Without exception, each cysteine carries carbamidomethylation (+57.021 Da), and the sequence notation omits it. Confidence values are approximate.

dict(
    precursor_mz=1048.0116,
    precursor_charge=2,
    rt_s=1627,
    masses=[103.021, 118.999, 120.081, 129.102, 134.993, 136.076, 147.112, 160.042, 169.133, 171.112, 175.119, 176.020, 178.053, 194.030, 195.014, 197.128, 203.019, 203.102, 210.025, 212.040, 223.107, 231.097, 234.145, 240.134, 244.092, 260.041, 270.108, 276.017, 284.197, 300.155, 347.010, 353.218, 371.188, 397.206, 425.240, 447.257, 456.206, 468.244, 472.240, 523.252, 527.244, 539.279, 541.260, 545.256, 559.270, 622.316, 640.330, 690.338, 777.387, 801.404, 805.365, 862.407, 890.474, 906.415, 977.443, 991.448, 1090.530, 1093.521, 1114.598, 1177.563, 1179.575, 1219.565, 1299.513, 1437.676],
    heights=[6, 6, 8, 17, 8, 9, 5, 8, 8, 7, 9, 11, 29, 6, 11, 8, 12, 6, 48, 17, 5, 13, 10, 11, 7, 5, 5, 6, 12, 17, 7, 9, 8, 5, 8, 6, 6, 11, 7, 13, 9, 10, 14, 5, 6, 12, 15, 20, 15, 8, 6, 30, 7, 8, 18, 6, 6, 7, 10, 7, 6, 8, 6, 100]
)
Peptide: ALDATSVPYSIATDNLQCR (99%)
Mods: only the fixed ones; Molecular formula: C88H143N25O32S; Monoisotopic mass: 2094.0052 Da; Error: +1.7 ppm; Intensity explained: 33%; Protein match: Tektin-4 (Tekt4, Q149S1); Position in protein: 141-159; Organism: Mus musculus
Peak labels:
m/z 136.08: imm. Y
m/z 175.12: y(1)
m/z 300.16: b(3)
m/z 371.19: b(4)
m/z 472.24: b(5)
m/z 541.26: b(6)-H2O
m/z 559.27: b(6)
m/z 640.33: b(7)-H2O
m/z 690.34: y(5)
m/z 805.37: y(6)
m/z 906.42: y(7)
m/z 977.44: y(8)
m/z 1090.53: y(9)
m/z 1177.56: y(10)
m/z 1437.68: y(12)

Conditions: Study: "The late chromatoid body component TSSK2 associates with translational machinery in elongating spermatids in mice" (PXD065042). The origin of the sample is Mus musculus. The sample: strain: C57BL/6; material: testis lysate; treatment: anti-TSSK2 immunoprecipitation; extract: co-immunoprecipitation on Protein G beads. Proteolytic enzyme: trypsin. The measurements used Q Exactive HF as the mass spectrometer and HCD for fragmentation.